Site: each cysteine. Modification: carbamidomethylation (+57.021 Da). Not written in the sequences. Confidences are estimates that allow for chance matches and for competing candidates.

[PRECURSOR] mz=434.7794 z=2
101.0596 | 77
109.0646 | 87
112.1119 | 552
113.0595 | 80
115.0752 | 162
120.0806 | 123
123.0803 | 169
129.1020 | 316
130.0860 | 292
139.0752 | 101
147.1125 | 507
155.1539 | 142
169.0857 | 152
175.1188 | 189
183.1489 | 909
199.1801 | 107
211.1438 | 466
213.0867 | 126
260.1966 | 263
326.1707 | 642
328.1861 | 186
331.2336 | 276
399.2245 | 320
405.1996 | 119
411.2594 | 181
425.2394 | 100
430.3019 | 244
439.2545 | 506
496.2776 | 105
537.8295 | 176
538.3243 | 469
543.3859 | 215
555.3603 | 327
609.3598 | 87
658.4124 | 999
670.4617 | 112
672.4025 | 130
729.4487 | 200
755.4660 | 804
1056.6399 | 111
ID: (+26.02)-IADIVALK
Estimated probability: 85%
Other candidates: none in contention
Calculated mass: 867.5430 Da
Error: +1.5 ppm
Intensity explained: 69%
Bond coverage: 7 of 7
Peak annotations: 147.1125 [y1], 260.1966 [y2], 331.2336 [y3], 430.3019 [y4], 543.3859 [y5], 658.4124 [y6], 729.4487 [y7], 211.1438 [b2], 326.1707 [b3], 439.2545 [b4], 538.3243 [b5], 609.3598 [b6], 129.1020 [y1-H2O], 130.0860 [y1-NH3], 112.1119 [a1], 183.1489 [a2], 411.2594 [a4], 328.1861 [int DIV], 399.2245 [int ADIV]

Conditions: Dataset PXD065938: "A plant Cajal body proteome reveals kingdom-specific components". The sample material stems from Nicotiana benthamiana. Sample conditions: material: leaf nuclear fractions and isolated Cajal bodies; extract: fluorescence-activated sorted nuclei and particles, crosslink reversed; method: label-free, Orbitrap Exploris 480, top20 HCD; pooled peak list. Digested with trypsin. Note that fragments of known charge are reported as if singly charged.